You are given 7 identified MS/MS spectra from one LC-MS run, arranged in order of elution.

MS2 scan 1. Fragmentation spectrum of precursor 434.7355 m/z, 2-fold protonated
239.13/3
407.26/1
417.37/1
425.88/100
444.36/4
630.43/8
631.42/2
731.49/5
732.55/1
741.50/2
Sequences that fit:
1. HTADVAVR	high
PTMs: none | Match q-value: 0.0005 | Precursor neutral mass: 867.456 Da | Residues whose order the peaks leave open: A3-D4, V5-R8
Fragment assignments: {"444.36": "y4", "630.43": "y6", "731.49": "y7", "239.13": "b2", "407.26": "b4-18", "425.88": "p-18^2+", "631.42": "y6 13C", "732.55": "y7 13C"}

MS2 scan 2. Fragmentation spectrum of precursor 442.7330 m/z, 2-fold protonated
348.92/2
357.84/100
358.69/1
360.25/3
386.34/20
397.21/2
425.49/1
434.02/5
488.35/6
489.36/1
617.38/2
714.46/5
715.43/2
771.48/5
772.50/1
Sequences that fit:
1. LGPEQNAR	very high
PTMs: none | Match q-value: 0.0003 | Precursor neutral mass: 883.451 Da | Residues whose order the peaks leave open: N6-R8
Fragment assignments: {"360.25": "y3", "488.35": "y4", "617.38": "y5", "714.46": "y6", "357.84": "y6^2+", "771.48": "y7", "386.34": "y7^2+", "397.21": "b4", "348.92": "y6-18^2+", "434.02": "p-18^2+", "489.36": "y4 13C", "715.43": "y6 13C", "772.50": "y7 13C"}

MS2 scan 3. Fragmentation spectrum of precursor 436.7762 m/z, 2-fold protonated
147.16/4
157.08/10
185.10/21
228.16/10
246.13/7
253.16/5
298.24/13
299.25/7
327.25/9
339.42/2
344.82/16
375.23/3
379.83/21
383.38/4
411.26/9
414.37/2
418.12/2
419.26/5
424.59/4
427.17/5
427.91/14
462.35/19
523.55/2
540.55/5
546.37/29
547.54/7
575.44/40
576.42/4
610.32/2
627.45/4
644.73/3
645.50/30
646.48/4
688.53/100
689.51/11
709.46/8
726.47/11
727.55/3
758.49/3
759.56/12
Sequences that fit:
1. LAILSEVK	very high
PTMs: none | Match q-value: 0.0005 | Precursor neutral mass: 871.538 Da | Residues whose order the peaks leave open: none
Fragment assignments: {"147.16": "y1", "246.13": "y2", "375.23": "y3", "462.35": "y4", "575.44": "y5", "688.53": "y6", "344.82": "y6^2+", "759.56": "y7", "185.10": "b2", "298.24": "b3", "411.26": "b4", "627.45": "b6", "726.47": "b7", "228.16": "y2-18", "157.08": "a2", "383.38": "a4", "427.91": "p-18^2+", "576.42": "y5 13C", "689.51": "y6 13C", "727.55": "b7 13C"}

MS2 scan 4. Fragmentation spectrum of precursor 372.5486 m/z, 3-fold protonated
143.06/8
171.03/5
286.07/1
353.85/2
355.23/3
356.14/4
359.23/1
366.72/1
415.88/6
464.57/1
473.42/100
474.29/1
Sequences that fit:
1. GLDLEEALKK	high
PTMs: none | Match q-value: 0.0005 | Precursor neutral mass: 1114.624 Da | Residues whose order the peaks leave open: G1-L2, L4-K10
Fragment assignments: {"415.88": "y7^2+", "473.42": "y8^2+", "171.03": "b2", "143.06": "a2"}

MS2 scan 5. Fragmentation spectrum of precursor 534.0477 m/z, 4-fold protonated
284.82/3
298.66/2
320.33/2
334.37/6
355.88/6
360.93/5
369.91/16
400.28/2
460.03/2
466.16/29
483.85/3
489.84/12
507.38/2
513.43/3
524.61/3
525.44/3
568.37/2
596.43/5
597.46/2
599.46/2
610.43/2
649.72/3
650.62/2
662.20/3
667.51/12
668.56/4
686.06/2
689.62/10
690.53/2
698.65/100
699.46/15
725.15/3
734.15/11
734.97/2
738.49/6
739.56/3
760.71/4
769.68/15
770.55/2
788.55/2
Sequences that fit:
1. KTLGPVAAPTEVHFVNDLPK	high
PTMs: none | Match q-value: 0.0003 | Precursor neutral mass: 2132.162 Da | Residues whose order the peaks leave open: K1-V6, P9-K20
Fragment assignments: {"698.65": "y12^2+", "466.16": "y12^3+", "734.15": "y13^2+", "489.84": "y13^3+", "769.68": "y14^2+", "596.43": "b6", "667.51": "b7", "738.49": "b8", "369.91": "b8^2+", "689.62": "y12-18^2+", "597.46": "b6 13C", "668.56": "b7 13C", "739.56": "b8 13C"}

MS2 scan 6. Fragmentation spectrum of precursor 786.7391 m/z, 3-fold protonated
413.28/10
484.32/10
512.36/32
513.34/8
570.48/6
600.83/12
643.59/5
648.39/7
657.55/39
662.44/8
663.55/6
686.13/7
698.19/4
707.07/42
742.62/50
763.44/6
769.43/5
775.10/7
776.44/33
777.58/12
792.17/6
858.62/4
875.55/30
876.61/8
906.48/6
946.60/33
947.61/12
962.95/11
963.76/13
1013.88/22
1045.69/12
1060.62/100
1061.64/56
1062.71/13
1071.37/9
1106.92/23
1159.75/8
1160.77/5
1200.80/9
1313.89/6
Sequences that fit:
1. AAIEENTKDIDIVAVNDLTDAK	very high
PTMs: none | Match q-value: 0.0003 | Precursor neutral mass: 2357.195 Da | Residues whose order the peaks leave open: A2-D11
Fragment assignments: {"662.44": "y6", "776.44": "y7", "875.55": "y8", "946.60": "y9", "1045.69": "y10", "763.44": "y21^3+", "1200.80": "b11", "600.83": "b11^2+", "1313.89": "b12", "657.55": "b12^2+", "707.07": "b13^2+", "742.62": "b14^2+", "792.17": "b15^2+", "906.48": "b17^2+", "962.95": "b18^2+", "1013.88": "b19^2+", "1071.37": "b20^2+", "1106.92": "b21^2+", "858.62": "y8-17", "648.39": "b12-18^2+", "698.19": "b13-18^2+", "777.58": "y7 13C", "876.61": "y8 13C", "947.61": "y9 13C"}

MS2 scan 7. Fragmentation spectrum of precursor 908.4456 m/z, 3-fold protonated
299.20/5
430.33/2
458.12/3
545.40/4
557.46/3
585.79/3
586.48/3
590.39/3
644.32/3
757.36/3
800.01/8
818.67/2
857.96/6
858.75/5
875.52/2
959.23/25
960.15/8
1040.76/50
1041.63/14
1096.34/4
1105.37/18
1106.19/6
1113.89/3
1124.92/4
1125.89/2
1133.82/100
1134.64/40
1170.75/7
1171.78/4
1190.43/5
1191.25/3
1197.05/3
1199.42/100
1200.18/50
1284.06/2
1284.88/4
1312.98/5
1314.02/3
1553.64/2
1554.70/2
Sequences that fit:
1. VGGIMGEYSDSDTAGIGPVVLDKEWK	very high
PTMs: none | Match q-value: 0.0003 | Precursor neutral mass: 2722.315 Da | Residues whose order the peaks leave open: G3-I4, S9-D10, S11-I16, P18-D22, K23-K26
Fragment assignments: {"590.39": "y4", "557.46": "y9^2+", "1170.75": "y10", "585.79": "y10^2+", "857.96": "y16^2+", "959.23": "y18^2+", "1040.76": "y19^2+", "1105.37": "y20^2+", "1133.82": "y21^2+", "1199.42": "y22^2+", "800.01": "y22^3+", "1284.06": "y24^2+", "1312.98": "y25^2+", "875.52": "y25^3+", "458.12": "b5", "644.32": "b7", "1553.64": "b16", "299.20": "a4", "430.33": "a5", "1171.78": "y10 13C", "1554.70": "b16 13C"}

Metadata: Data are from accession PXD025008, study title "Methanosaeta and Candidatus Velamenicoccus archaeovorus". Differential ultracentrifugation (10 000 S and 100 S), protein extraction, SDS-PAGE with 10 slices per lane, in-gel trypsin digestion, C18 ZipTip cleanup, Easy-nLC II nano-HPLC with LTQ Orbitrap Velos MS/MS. Digest: trypsin. Instrument and fragmentation method: LTQ Orbitrap Velos, CID. Fragment tolerance: 0.5 m/z.